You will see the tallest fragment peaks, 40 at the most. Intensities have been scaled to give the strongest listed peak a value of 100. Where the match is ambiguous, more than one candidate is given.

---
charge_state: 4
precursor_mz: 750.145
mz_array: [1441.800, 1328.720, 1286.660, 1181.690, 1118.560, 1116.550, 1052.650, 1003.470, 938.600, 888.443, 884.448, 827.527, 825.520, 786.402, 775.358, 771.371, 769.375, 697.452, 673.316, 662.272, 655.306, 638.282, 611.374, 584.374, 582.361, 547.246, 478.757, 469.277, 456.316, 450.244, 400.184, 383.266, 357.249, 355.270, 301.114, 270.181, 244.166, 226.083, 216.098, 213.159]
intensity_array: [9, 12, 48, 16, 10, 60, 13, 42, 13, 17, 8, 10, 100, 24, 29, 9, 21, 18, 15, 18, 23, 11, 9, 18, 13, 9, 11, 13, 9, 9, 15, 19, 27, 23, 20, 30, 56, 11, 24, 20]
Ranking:
* NEGVSSVLLGASNAEQLM(ox)ENIGAIQVLPK (99%)
Modified residues: oxidation on M18
Formula: C128H217N35O45S
Theoretical neutral mass: 2996.5489 Da
Cleavages seen: 15 of 28
Protein: Voltage-gated potassium channel subunit beta-2 (Kcnab2, P62482)
Observed mass: 2996.551 Da
Order not shown by the fragments: N1-G3, S5-V7, L9-Q16, G22-A23, P28-K29
Assignments: 213.159 [int. VL]; 216.098 [a2]; 226.083 [b2-H2O]; 244.166 [y2]; 301.114 [b3]; 357.249 [y3]; 383.266 [int. VLLG]; 400.184 [b4]; 456.316 [y4]; 584.374 [y5]; 655.306 [b7-H2O]; 673.316 [b7]; 697.452 [y6]; 769.375 [b8-NH3]; 786.402 [b8]; 825.520 [y8]; 938.600 [y9]; 1052.650 [y10]; 1181.690 [y11]; 1328.720 [y12]; 1441.800 [y13]

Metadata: Sample species: Mus musculus. Recorded for this sample: material: brain. The proteins underwent trypsin digestion. Instrument | Q Exactive.